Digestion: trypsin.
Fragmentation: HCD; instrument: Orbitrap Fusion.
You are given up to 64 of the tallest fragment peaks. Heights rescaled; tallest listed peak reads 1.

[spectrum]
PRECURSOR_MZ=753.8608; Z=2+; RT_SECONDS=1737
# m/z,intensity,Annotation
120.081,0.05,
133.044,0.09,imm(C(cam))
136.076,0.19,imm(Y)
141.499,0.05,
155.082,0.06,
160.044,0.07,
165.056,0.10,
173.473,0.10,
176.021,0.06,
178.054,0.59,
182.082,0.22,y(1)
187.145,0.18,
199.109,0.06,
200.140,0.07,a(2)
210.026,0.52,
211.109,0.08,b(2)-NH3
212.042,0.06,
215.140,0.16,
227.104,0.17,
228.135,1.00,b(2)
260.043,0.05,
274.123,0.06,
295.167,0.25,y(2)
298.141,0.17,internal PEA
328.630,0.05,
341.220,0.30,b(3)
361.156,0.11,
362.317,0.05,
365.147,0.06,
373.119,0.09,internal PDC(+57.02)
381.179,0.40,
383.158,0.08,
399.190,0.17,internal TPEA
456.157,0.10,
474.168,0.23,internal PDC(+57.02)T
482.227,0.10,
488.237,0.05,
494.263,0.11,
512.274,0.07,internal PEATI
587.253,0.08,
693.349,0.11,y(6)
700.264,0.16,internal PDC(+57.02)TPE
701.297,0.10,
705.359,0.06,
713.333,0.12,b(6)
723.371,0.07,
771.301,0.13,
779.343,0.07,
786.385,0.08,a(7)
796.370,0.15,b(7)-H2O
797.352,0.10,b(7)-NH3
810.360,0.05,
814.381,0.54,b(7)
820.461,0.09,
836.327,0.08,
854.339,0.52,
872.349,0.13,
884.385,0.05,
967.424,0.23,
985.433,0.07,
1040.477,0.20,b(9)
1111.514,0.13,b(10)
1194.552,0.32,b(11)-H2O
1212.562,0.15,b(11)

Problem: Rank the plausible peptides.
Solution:
1. INLPDC(+57.02)TPEATIY (near certain)

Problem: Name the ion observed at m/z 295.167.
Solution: m/z 295.167 is y(2): the last 2 residues (IY), charge 1+.

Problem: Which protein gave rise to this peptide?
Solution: LL-diaminopimelate aminotransferase (dapC, Q1Q3U7, Kuenenia stuttgartiensis), residues 309 to 321.

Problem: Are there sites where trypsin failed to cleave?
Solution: No missed sites.

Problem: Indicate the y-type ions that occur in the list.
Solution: y1, y2 and y6.